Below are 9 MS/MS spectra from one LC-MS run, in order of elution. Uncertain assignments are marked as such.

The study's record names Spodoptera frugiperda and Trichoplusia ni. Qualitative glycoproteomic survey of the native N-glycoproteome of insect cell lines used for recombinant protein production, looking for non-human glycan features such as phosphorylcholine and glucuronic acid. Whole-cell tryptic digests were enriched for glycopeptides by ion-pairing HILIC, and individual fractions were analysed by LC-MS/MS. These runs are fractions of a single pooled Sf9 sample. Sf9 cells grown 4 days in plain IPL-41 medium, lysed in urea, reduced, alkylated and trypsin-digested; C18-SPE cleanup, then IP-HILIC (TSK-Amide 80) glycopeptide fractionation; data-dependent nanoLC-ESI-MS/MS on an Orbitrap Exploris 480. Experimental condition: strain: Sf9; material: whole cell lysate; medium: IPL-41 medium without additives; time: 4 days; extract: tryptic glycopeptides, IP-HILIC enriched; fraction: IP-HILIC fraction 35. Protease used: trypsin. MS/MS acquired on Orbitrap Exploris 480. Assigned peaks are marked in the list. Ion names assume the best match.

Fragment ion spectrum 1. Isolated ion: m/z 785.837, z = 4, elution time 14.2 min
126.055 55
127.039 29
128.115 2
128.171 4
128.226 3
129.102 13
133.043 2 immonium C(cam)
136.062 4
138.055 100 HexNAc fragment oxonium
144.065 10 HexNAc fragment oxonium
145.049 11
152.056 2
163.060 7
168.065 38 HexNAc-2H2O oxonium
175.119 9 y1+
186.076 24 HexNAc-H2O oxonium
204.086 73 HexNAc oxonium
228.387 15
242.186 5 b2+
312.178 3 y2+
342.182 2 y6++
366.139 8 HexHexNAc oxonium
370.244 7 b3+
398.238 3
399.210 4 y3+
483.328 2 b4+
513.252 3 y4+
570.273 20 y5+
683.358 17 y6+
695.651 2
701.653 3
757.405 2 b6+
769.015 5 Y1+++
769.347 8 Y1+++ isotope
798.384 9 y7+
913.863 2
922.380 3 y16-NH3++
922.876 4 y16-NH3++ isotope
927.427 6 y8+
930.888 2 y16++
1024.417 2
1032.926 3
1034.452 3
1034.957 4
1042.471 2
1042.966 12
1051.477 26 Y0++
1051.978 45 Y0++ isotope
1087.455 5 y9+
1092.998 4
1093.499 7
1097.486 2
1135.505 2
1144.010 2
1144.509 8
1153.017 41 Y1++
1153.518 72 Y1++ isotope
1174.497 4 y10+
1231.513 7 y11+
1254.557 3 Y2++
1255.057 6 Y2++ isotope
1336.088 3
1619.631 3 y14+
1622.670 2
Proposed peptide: LKQLC[Carbamidomethyl]NNGSC[Carbamidomethyl]EDIGNSHR, glycosylated (about 1038 Da of glycan, composition uncertain) (confidence 0.90)

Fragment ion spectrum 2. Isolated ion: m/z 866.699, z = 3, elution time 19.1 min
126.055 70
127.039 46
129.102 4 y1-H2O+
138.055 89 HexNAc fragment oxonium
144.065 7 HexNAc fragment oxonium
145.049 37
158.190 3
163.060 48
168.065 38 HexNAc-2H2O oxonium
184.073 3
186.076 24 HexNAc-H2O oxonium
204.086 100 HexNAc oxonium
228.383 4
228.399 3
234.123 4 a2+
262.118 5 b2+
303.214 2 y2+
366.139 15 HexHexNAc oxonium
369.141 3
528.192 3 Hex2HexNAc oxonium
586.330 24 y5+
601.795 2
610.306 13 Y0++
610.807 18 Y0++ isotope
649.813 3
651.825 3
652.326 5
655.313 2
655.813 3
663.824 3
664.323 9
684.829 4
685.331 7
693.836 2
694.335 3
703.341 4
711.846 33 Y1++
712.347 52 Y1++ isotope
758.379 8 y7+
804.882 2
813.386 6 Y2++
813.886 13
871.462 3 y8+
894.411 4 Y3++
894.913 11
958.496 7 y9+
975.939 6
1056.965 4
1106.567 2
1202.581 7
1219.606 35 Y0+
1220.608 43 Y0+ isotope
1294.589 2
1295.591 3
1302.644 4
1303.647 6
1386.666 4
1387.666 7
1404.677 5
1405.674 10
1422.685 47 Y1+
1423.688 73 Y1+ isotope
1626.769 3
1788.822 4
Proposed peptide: N[Glycan:HexNAc2Hex6]FSIGDGPERK (confidence 0.90)

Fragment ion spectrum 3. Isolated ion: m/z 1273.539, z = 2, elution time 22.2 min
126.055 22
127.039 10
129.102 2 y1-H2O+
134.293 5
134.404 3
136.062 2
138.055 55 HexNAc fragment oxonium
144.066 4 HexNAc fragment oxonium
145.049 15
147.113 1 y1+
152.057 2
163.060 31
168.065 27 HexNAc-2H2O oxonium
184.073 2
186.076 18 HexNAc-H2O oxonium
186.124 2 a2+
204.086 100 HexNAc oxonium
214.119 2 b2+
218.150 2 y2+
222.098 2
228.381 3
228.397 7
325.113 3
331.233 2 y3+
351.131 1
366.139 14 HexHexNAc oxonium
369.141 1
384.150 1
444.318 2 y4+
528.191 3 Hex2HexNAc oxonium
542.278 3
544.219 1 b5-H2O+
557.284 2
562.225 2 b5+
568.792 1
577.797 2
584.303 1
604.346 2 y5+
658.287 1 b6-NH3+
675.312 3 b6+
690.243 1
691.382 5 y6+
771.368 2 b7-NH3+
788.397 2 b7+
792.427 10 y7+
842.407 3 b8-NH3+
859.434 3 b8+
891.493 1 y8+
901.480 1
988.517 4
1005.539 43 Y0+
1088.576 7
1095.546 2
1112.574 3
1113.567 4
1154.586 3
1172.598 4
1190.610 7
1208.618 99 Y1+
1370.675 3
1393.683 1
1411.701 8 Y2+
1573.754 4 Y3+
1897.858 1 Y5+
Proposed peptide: N[Glycan:HexNAc2Hex7]VTSC[Carbamidomethyl]ILAK (confidence 0.90)

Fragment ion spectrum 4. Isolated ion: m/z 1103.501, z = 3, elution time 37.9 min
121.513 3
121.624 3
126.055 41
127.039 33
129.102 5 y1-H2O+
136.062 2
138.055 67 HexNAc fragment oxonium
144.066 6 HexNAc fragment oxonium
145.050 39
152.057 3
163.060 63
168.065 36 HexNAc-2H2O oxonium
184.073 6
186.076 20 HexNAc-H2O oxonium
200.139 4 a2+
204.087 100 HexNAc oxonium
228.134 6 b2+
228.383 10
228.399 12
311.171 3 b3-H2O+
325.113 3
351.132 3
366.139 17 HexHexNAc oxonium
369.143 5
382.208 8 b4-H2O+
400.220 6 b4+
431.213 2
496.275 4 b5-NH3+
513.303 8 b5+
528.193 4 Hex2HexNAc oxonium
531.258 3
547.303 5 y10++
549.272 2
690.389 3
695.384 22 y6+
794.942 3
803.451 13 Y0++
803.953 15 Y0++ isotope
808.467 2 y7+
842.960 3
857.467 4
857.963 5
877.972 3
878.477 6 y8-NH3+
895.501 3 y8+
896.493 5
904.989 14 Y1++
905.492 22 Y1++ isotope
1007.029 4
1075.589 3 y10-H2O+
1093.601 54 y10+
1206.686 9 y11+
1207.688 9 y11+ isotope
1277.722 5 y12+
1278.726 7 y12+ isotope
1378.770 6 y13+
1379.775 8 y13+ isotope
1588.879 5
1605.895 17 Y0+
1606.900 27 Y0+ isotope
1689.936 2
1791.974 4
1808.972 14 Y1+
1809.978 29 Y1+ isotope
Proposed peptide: N[Glycan:HexNAc2Hex8]LTALPTSLPHNTVK (confidence 0.90)

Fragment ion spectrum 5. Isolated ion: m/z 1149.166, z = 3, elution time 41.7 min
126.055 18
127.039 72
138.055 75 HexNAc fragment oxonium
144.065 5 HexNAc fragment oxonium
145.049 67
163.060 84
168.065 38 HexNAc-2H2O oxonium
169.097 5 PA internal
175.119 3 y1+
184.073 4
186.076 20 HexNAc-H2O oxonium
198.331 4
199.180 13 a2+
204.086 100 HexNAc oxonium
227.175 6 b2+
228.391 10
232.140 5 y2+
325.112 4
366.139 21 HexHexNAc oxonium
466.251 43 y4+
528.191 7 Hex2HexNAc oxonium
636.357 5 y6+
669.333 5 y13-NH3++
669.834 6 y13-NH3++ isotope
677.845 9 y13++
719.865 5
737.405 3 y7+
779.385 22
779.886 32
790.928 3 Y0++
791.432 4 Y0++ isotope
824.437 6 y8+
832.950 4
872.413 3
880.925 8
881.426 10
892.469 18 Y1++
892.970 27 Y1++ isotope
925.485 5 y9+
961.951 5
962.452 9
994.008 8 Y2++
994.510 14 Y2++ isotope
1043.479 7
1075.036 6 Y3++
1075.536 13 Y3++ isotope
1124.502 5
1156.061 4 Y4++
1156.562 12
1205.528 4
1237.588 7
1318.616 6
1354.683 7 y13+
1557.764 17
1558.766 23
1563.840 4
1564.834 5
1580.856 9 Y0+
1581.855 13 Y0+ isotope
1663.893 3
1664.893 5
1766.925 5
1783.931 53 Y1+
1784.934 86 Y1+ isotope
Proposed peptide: LLPAFN[Glycan:HexNAc2Hex9]TSTGIPHGR (confidence 0.90)

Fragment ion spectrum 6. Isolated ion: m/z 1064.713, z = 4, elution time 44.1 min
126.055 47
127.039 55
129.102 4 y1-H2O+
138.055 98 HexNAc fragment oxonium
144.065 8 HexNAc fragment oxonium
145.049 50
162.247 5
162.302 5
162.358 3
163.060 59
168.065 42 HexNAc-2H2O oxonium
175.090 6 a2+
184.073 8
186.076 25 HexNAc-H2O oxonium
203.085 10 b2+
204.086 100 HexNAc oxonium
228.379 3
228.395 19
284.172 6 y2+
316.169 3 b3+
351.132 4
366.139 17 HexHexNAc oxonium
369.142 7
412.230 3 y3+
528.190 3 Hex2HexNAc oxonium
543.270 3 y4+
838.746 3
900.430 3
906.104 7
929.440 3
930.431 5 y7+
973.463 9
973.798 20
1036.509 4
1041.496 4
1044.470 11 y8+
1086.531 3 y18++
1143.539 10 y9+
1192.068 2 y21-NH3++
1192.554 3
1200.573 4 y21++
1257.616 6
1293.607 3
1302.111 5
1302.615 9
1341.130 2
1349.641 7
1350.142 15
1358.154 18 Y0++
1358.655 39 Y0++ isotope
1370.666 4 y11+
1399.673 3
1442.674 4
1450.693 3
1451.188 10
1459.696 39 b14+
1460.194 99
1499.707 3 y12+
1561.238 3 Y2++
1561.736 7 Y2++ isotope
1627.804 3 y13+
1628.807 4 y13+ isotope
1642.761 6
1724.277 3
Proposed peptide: MALGGNTTLNDKENIVNNC[Carbamidomethyl]LMQHK with an N-glycan of composition HexNAc2Hex7 (+1540.529 Da) (unlocalised) (confidence 0.90)

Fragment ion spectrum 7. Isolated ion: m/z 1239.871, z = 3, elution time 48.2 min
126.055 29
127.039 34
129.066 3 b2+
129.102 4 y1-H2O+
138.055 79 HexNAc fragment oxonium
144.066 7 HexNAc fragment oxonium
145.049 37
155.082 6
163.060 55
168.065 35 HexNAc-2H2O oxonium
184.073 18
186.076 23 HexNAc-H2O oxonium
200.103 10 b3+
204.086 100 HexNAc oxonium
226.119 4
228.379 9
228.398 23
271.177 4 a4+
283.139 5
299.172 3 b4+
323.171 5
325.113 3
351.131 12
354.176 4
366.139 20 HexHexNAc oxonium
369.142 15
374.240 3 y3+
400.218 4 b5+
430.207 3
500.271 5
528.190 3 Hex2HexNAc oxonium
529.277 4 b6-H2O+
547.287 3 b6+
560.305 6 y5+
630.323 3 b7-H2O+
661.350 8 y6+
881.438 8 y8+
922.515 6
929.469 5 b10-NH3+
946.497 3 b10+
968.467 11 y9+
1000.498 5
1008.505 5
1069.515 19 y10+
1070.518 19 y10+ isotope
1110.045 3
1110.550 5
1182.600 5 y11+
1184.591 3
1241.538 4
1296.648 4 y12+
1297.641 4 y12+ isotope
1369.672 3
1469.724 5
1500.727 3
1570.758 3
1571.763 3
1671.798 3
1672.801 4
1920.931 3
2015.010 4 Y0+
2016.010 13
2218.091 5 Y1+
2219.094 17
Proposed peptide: GAAVTFTAN[Glycan:HexNAc2Hex8]ITSGYTGENLK (confidence 0.90)

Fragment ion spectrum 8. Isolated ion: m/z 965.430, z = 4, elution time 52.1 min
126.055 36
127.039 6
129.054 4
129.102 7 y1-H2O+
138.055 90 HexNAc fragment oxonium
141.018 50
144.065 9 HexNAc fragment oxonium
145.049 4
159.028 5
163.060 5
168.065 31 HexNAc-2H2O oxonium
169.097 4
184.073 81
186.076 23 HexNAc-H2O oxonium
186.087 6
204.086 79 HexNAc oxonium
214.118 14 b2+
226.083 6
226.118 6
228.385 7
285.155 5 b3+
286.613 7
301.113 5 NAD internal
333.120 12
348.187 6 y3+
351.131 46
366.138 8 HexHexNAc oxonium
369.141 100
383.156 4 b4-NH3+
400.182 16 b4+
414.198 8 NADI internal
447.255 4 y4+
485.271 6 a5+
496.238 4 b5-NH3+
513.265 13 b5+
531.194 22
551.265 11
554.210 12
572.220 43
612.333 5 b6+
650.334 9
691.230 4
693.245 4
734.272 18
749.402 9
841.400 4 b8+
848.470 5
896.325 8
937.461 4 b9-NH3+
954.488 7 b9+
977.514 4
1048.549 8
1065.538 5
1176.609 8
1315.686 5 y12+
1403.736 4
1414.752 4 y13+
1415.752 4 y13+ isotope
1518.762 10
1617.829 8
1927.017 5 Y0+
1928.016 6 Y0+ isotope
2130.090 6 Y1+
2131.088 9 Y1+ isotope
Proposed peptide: VNADIVDNLQAEVVVSNK, glycosylated (about 1931 Da of glycan, composition uncertain), taking the precursor as the M+1 isotope peak (confidence 0.90)

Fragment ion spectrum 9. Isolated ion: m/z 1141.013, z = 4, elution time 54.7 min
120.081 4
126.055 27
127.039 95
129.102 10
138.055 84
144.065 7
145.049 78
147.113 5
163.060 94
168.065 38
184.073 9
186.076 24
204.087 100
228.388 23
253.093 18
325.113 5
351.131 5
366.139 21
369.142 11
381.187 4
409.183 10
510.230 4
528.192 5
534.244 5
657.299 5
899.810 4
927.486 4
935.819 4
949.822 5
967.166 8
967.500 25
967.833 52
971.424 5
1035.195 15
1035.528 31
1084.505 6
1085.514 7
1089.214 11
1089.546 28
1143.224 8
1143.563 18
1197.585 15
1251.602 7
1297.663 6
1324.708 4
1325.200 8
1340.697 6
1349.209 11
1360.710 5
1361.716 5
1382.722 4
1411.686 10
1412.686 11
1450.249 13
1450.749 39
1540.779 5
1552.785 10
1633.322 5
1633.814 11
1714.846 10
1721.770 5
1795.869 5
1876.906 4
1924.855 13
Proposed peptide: unassigned